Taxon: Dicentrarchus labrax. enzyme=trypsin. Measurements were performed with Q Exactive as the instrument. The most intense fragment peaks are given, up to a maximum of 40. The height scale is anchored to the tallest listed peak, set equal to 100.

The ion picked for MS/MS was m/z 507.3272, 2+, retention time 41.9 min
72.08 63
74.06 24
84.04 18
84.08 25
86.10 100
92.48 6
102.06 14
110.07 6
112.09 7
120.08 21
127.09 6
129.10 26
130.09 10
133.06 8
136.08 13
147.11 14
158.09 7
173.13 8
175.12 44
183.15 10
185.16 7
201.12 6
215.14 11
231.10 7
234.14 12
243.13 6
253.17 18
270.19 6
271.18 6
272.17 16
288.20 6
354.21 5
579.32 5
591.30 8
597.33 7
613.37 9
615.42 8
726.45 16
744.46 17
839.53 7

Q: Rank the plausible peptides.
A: LRETILLR - almost certain, 99%

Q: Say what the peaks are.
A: 86.10 imm. L/I, 175.12 y1, 74.06 imm. T, 84.04 imm. E-H2O, 253.17 b2-NH3, 744.46 y6, 726.45 b6, 102.06 imm. E, 613.37 b5, 615.42 y5, 158.09 y1-NH3, 112.09 imm. R-NH3, 839.53 b7, 270.19 b2, 271.18 y2-NH3, 288.20 y2

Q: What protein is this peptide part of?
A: Dipeptidyl peptidase 3 (dpp3, A0A8C4DG59), residues 716 to 723.

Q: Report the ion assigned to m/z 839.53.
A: That's b7 at m/z 839.53, in other words the first 7 residues (LRETILL), charge 1+.

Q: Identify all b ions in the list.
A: b2, b5, b6 and b7.